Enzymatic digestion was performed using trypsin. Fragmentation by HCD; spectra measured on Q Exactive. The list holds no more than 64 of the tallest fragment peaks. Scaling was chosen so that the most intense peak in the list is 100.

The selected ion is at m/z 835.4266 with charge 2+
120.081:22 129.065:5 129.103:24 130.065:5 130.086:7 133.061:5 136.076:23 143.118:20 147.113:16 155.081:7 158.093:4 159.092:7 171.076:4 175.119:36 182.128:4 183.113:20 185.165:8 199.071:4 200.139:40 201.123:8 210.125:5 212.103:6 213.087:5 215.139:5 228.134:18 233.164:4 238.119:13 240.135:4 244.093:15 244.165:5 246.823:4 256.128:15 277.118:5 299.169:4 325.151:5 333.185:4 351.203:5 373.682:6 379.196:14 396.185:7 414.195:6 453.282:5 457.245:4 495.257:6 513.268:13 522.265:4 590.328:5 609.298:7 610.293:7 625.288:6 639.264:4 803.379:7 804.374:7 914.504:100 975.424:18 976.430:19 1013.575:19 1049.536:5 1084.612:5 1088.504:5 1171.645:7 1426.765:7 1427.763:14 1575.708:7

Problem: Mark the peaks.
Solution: 914.504 is y9 | 175.119 is y1 | 1013.575 is y10 | 256.128 is int PGT | 244.093 is b2 | 238.119 is int PGT-H2O | 513.268 is int PGTSAV | 1171.645 is y12 | 1426.765 is y15 | 590.328 is y6 | 1084.612 is y11 | 158.093 is y1-NH3 | 299.169 is int NLA | 333.185 is y3

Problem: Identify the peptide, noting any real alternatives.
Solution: DQPGTSAVPNLASVGTR [very high]

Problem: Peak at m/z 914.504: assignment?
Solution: The ion observed at m/z 914.504 is y9. It represents the last 9 residues (PNLASVGTR), charge 1+.

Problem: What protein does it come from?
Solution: RNA-binding protein 27 (RBM27, Q9P2N5), residues 395 to 411.

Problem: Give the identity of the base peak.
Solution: Peak m/z 914.504 -> y9: the last 9 residues (PNLASVGTR), charge 1+.